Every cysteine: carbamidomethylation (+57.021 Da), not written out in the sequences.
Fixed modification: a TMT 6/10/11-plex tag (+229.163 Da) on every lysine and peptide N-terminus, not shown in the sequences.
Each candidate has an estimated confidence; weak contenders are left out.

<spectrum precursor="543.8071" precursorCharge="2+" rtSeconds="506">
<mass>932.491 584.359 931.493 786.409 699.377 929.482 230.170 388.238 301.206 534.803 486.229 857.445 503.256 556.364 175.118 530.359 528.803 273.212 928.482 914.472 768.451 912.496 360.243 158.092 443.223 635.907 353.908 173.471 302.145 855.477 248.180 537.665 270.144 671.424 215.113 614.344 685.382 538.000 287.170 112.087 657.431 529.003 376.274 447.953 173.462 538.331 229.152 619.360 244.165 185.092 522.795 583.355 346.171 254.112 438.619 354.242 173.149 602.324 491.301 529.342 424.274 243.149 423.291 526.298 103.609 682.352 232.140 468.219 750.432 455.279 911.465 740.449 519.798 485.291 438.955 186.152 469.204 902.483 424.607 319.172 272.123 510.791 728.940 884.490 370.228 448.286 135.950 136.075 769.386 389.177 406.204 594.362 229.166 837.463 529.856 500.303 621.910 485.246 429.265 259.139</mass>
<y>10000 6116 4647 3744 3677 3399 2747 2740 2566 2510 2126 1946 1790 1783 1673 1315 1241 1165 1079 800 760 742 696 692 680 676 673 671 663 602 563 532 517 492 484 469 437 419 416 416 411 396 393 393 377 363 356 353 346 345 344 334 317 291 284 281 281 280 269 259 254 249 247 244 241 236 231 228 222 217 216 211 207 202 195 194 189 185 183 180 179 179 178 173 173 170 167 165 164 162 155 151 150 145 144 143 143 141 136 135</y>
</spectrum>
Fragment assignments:
m/z 584.359: b4
m/z 786.409: y8
m/z 699.377: y7
m/z 230.170: whole tag
m/z 388.238: b2
m/z 301.206: b1
m/z 534.803: precursor-H2O++
m/z 486.229: y5-NH3
m/z 503.256: y5
m/z 556.364: a4
m/z 175.118: y1
m/z 273.212: a1
m/z 912.496: b8
m/z 360.243: a2
m/z 158.092: y1-NH3
m/z 302.145: y3-NH3
m/z 855.477: b7
m/z 215.113: y2-NH3
m/z 112.087: Imm-R-NH3
m/z 185.092: internal-SP
m/z 254.112: internal-PSS-H2O
m/z 602.324: y6
m/z 682.352: y7-NH3
m/z 232.140: y2
m/z 750.432: b6-H2O
m/z 485.291: b3
m/z 319.172: y3
m/z 272.123: internal-PSS
m/z 370.228: b2-H2O
m/z 769.386: y8-NH3
m/z 389.177: y4-NH3
m/z 406.204: y4
m/z 837.463: b7-H2O
m/z 485.246: y5-H2O
Suggested sequence: ASPVPSSGR
Est. probability: 0.99
Mods: only the fixed ones; Theoretical neutral mass: 1085.6032 Da; Matched intensity: 48%; Backbone bonds with an ion: 8 of 8; Source protein: Elongation factor 1-alpha (CTHT_0042620, G0SAK6); Observed mass: 1085.600 Da

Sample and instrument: The sample was taken from Thermochaetoides thermophila. Sample details: strain: CGMCC 3.17990; material: mycelium; medium: CCM medium; time: 3 days growth; temperature: 30, 50 and 55 °C mixed in one TMT set; fraction: 11. Protein cleavage by trypsin. Instrument = Q Exactive Plus; fragmentation = HCD.